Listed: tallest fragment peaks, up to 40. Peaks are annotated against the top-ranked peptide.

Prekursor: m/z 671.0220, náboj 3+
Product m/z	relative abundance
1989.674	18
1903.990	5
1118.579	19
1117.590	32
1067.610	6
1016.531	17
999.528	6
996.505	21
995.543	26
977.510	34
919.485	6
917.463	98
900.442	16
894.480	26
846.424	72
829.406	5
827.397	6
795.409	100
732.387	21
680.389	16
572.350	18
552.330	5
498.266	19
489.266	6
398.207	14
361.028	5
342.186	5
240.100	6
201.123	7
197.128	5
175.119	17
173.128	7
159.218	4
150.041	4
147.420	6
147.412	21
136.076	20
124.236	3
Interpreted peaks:
- 173.128: internal VT-CO
- 175.119: y1
- 201.123: internal VT
- 342.186: b3
- 398.207: b7++
- 489.266: b9-H2O++
- 498.266: b9++
- 552.330: b5
- 572.350: y5
- 680.389: b6
- 732.387: y6
- 795.409: b7
- 829.406: y7-NH3
- 846.424: y7
- 894.480: b8
- 900.442: y8-NH3
- 917.463: y8
- 977.510: b9-H2O
- 995.543: b9
- 1016.531: y9
- 1117.590: y10
Best candidate: NARPLQDVTVANC(+57.02)GQLVR
Confidence: 99%
Could also be: -
Molecular formula: C83H143N29O27S
Intensity explained: 78%
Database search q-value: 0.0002
Protein's organism: Trichoplusia ni
Order taken from the database: N1-R3, P4-L5, G14-V17

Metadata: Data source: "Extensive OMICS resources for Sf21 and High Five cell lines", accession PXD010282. The study's record names Spodoptera frugiperda and Trichoplusia ni. Recorded for this sample: strain: High Five; material: cells; extract: tryptic peptides, high pH reversed-phase prefractionated; method: MaxQuant Andromeda peak list, HCD FTMS. Cleaved with trypsin. The software merged each recognised isotope cluster into one peak at charge 1.